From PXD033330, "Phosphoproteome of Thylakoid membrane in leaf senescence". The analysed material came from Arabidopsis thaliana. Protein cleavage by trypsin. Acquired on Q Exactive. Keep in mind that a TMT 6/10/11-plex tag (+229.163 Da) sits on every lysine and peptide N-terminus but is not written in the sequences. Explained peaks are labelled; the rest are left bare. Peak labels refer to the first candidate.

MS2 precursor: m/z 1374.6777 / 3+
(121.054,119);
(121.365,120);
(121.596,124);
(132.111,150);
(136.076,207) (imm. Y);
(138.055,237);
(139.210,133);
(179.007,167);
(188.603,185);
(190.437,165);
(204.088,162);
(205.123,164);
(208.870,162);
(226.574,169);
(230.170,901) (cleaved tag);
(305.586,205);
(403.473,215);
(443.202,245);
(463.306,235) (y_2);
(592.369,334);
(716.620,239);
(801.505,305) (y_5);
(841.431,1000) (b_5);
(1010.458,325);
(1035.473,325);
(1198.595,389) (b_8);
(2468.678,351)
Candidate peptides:
* SVYFDLEDLGNTTGQWDVYGSDAPSPYNPLQSK	tentative
Measured neutral mass: 4121.011 Da